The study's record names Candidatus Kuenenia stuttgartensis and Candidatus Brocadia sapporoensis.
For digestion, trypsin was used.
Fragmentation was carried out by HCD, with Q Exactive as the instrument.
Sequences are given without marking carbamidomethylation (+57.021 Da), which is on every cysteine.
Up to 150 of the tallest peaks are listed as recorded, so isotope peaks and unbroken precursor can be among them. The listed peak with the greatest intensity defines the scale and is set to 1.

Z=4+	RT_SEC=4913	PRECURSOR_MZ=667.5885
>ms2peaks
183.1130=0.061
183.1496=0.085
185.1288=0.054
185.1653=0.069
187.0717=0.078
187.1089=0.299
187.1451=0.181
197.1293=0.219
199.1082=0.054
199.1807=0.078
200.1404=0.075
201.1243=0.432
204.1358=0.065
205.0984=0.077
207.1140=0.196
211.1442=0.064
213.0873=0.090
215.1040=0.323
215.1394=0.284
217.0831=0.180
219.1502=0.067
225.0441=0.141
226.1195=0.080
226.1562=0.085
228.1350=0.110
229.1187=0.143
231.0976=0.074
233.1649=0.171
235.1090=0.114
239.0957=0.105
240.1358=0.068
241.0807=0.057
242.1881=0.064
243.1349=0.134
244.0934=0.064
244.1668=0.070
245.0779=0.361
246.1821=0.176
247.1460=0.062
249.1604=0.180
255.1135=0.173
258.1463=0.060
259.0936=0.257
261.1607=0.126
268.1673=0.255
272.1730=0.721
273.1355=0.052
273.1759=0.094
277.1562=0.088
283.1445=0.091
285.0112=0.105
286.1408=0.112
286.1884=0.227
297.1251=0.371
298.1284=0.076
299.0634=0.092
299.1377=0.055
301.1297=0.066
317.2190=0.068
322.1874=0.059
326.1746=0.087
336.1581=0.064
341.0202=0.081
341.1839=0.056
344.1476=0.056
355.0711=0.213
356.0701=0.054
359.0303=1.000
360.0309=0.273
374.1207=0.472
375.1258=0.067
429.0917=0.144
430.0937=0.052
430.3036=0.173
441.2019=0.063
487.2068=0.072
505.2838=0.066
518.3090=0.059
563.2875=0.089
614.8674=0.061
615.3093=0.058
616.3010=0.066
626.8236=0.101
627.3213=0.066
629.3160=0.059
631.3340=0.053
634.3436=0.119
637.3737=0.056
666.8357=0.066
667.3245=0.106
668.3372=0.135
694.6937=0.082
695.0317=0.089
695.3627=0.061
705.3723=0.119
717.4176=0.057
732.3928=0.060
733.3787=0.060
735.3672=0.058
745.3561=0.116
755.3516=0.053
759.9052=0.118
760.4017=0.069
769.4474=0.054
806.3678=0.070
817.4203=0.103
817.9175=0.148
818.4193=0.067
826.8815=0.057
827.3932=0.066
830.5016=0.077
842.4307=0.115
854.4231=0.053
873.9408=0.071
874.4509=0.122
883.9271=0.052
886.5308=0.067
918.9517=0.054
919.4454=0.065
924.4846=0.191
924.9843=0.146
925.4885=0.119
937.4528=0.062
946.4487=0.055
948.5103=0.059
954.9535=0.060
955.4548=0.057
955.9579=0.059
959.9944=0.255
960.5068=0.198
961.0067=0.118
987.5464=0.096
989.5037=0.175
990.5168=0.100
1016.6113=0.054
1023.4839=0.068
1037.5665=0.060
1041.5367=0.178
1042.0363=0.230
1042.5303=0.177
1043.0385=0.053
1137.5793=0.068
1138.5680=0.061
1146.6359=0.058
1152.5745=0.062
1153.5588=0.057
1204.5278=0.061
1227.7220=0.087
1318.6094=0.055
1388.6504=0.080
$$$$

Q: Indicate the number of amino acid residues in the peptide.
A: Residue count: 23.

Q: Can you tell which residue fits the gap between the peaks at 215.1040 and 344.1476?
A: gap=129.0436; residue=glutamate (E); residue mass=129.0426

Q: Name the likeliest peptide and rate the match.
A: {"VDEEIYATIDKEDRPNFSDLAVK": 0.99}

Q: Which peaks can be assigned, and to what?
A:
mz,ion
187.1089,a2
215.1040,b2
246.1821,y2
317.2190,y3
344.1476,b3
430.3036,y4
631.3340,y11^2+
694.6937,y18^3+
695.0317,y18^3+ isotope
695.3627,y18^3+ 2nd isotope
732.3928,y19^3+
759.9052,y13^2+
760.4017,y13^2+ isotope
817.4203,y14^2+
817.9175,y14^2+ isotope
818.4193,y14^2+ 2nd isotope
924.4846,y16^2+
924.9843,y16^2+ isotope
925.4885,y16^2+ 2nd isotope
959.9944,y17^2+
1041.5367,y18^2+
1042.0363,y18^2+ isotope
1042.5303,y18^2+ 2nd isotope
1043.0385,y18^2+ 3rd isotope
1146.6359,y10
1388.6504,b12-H2O

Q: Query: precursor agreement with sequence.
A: Compared with the calculated m/z (667.5842), the error amounts to +6.5 ppm.

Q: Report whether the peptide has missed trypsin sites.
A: No cut occurred after K11, so the count is 1.

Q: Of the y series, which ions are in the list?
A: y2, y3, y4, y10, y11, y13, y14, y16, y17, y18 and y19.

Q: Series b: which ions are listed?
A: b2 and b3.